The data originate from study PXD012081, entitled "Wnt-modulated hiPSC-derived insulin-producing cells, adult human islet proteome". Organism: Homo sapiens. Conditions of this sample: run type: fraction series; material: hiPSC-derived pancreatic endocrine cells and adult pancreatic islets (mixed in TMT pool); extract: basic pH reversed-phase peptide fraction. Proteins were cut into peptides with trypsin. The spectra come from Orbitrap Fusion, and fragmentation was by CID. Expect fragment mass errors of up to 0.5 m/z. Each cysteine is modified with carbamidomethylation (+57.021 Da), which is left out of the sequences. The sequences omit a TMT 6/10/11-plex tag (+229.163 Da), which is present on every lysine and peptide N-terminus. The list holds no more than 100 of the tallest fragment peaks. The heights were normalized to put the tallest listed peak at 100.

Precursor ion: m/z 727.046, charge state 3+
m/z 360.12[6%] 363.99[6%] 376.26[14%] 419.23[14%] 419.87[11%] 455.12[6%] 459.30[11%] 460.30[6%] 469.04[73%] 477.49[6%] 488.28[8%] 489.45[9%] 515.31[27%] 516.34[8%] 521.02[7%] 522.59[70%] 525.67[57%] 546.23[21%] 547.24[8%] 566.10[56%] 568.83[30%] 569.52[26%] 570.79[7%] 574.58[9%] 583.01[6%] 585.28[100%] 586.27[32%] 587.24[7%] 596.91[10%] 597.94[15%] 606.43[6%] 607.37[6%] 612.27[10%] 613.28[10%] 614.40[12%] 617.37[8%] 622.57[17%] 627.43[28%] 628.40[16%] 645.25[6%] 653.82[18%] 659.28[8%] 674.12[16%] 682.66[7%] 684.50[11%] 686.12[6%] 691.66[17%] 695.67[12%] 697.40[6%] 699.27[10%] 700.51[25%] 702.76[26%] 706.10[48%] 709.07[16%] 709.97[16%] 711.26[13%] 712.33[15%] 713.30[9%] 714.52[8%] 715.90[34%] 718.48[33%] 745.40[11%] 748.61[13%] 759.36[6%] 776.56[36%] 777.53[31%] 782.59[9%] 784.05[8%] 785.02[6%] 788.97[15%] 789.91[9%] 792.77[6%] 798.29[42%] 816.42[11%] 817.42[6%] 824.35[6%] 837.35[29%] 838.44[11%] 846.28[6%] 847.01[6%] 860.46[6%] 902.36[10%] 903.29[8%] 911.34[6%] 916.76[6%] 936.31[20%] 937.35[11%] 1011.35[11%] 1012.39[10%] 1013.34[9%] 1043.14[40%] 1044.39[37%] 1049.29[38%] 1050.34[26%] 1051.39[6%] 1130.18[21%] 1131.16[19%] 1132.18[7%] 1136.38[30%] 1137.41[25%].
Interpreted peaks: 488.28 (y4), 515.31 (b3), 516.34 (b3 isotope), 522.59 (y9^2+), 566.10 (y10^2+), 568.83 (b9^2+), 585.28 (y5), 586.27 (y5 isotope), 612.27 (b4), 617.37 (b10^2+), 709.07 (b5), 798.29 (b13^2+), 837.35 (b6), 838.44 (b6 isotope), 846.28 (b14^2+), 936.31 (b7), 937.35 (b7 isotope), 1043.14 (y9), 1049.29 (b8), 1050.34 (b8 isotope), 1130.18 (y10), 1136.38 (b9), 1137.41 (b9 isotope)
Call: GIDPPQVLSPDM(ox)VPPSER (0.99)
Modifications: oxidation on M12
Monoisotopic mass: 2178.1194 Da
Share of listed intensity explained: 38%
Cleavages seen: 10 of 17
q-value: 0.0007
Protein: Epidermal growth factor receptor substrate 15-like 1 (EPS15L1, Q9UBC2)
Position in protein: 347-364
Species: Homo sapiens
Neutral mass: 2178.116 Da
Order taken from the database: G1-D3, D11-V13, P15-R18